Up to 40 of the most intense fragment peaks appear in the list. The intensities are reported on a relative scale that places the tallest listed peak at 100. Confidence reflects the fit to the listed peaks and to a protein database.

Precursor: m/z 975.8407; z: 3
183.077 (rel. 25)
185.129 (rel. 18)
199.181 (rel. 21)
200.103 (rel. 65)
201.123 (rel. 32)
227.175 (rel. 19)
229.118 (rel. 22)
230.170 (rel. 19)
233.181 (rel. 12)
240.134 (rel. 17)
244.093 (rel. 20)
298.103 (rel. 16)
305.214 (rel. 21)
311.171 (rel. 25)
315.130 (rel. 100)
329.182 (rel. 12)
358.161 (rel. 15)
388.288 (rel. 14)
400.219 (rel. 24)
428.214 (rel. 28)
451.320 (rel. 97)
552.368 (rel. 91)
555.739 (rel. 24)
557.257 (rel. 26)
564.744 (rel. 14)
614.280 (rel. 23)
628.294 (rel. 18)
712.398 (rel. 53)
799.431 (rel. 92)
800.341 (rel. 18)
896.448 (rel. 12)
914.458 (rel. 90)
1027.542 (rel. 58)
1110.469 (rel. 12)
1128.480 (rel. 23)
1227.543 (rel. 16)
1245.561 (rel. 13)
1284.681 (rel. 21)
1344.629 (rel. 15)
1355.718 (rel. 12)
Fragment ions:
m/z 451.32: y1 +K(tmtpro)
m/z 552.37: y2 +T
m/z 712.40: y3 +C(cam)
m/z 799.43: y4 +S
m/z 400.22: y4++
m/z 914.46: y5 +D
m/z 1027.54: y6 +L
m/z 1284.68: y9 +GSL
m/z 1355.72: y10 +A
m/z 200.10: b2 +AQ
m/z 315.13: b3 +D
m/z 428.21: b4 +I
m/z 557.26: b5 +E
m/z 628.29: b6 +A
m/z 800.34: b8 +GD
m/z 1245.56: b13
m/z 1344.63: b14 +V
m/z 896.45: y5-H2O
m/z 183.08: b2-NH3
m/z 298.10: b3-NH3
m/z 1128.48: b12-H2O
m/z 1227.54: b13-H2O
m/z 185.13: internal IA
m/z 199.18: internal II-CO
m/z 201.12: internal SL
m/z 227.18: internal II
m/z 229.12: internal DI
m/z 244.09: internal QD
m/z 329.18: internal IAGS
m/z 358.16: internal DIE
m/z 305.21: cleaved tag
Peptide call: AQDIEAGDGTTSVVIIAGSLLDSC(cam)TK(tmtpro) - 0.99
Mods: carbamidomethylation on C24 and a TMTpro tag on K26; Formula: C117[13C]7H210N30[15N]2O46S; Calculated mass: 2924.4973 Da; Explained intensity: 87%; Bond coverage: 16 of 25; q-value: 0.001; Organism: Homo sapiens; Observed mass: 2924.500 Da; Residues the ladder does not order: A1-Q2, G7-D8, G9-V13, G18-L20

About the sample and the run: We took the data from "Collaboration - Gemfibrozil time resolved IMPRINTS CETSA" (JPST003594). The biological source of the sample is Homo sapiens. Conditions of this sample: strain: PC3; fraction: 8. Cleaved with trypsin. Measured on Q Exactive (HCD).